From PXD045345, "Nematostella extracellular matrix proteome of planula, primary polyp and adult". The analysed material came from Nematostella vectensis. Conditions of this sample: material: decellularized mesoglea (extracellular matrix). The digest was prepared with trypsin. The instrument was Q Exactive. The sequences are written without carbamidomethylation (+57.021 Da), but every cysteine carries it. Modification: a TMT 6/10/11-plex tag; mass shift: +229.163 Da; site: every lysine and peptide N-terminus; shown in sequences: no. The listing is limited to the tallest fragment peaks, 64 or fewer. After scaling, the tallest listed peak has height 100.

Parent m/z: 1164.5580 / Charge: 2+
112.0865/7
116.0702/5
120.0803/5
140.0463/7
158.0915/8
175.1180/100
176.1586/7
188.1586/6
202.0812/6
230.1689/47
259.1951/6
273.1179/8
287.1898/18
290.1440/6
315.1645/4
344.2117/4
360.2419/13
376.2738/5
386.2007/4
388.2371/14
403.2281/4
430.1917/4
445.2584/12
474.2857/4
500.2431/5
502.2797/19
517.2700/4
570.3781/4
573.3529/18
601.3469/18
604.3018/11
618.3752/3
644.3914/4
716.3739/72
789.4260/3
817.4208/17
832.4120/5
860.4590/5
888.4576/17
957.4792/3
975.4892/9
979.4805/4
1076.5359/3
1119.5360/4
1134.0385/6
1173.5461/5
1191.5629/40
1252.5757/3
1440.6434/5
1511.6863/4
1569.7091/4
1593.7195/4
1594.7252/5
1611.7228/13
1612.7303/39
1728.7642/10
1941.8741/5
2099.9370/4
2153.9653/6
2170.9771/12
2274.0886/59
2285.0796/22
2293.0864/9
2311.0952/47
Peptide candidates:
1. GTGGVDTASTDGTFDISNLDR | 99%
Formula: C93[13C]4H155N26[15N]O39
Error: -2.8 ppm
Intensity explained: 73%
Bonds covered: 19 of 20
Annotated peaks: 112.0865 = Imm-R-NH3 | 120.0803 = Imm-F | 158.0915 = y(1)-NH3 | 175.1180 = y(1) | 202.0812 = internal SN | 230.1689 = whole tag | 259.1951 = a(1) | 273.1179 = y(2)-NH3 | 287.1898 = b(1) | 290.1440 = y(2) | 315.1645 = internal ISN | 360.2419 = a(2) | 386.2007 = y(3)-NH3 | 388.2371 = b(2) | 403.2281 = y(3) | 430.1917 = internal DISN | 445.2584 = b(3) | 474.2857 = a(4) | 500.2431 = y(4)-NH3 | 502.2797 = b(4) | 517.2700 = y(4) | 573.3529 = a(5) | 601.3469 = b(5) | 604.3018 = y(5) | 716.3739 = b(6) | 789.4260 = a(7) | 817.4208 = b(7) | 832.4120 = y(7) | 860.4590 = a(8) | 888.4576 = b(8) | 957.4792 = b(9)-H2O | 975.4892 = b(9) | 979.4805 = y(8) | 1076.5359 = b(10) | 1119.5360 = y(10)-H2O | 1173.5461 = b(11)-H2O | 1191.5629 = b(11) | 1252.5757 = y(11) | 1440.6434 = y(13) | 1511.6863 = y(14) | 1593.7195 = b(15)-H2O | 1594.7252 = y(15)-H2O | 1611.7228 = b(15) | 1612.7303 = y(15)